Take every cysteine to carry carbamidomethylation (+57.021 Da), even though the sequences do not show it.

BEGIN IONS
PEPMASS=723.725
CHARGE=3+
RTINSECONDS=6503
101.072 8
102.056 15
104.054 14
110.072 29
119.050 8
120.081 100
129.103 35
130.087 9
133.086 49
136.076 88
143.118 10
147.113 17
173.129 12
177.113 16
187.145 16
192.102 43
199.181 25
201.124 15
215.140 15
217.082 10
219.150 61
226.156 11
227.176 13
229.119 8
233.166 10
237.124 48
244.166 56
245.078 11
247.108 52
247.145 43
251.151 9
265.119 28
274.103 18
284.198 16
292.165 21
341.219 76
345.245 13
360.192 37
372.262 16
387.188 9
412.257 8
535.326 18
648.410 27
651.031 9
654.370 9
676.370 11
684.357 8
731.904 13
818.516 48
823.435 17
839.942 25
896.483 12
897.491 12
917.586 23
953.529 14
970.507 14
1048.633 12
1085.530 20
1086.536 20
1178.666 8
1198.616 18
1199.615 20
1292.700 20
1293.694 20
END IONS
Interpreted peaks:
* 147.113 = y1+
* 244.166 = y2+
* 372.262 = y3+
* 535.326 = y4+
* 648.410 = y5+
* 818.516 = y7+
* 917.586 = y8+
* 1048.633 = y9+
* 1292.700 = y11+
* 731.904 = y13++
* 839.942 = y15++
* 896.483 = y16++
* 265.119 = b2+
* 129.103 = y1-H2O+
* 130.087 = y1-NH3+
* 226.156 = y2-H2O+
* 247.108 = b2-H2O+
* 360.192 = b3-H2O+
* 237.124 = a2+
* 274.103 = int(SEG)
* 284.198 = int(GII)
* 387.188 = int(LSEG)
* 102.056 = E immonium
* 104.054 = M immonium
* 136.076 = Y immonium
* 1293.694 = y11+ isotope
Leading candidate: YTLLSEGIDEMVGIIYKPK (prob. 0.99)
Calculated monoisotopic mass: 2168.1439 Da; Explained intensity: 46%; Species: Homo sapiens; Measured neutral mass: 2168.153 Da

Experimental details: Sample: Homo sapiens. The sample: material: cultured cells; method: SILAC triplex (light, medium, heavy), Q Exactive HCD DDA; mixed cell types: embryonic stem cells, embryonic stem cell-derived MSC, bone marrow-derived MSC; extract: chromatin-bound protein fraction; fraction: 3. Fragmented by HCD.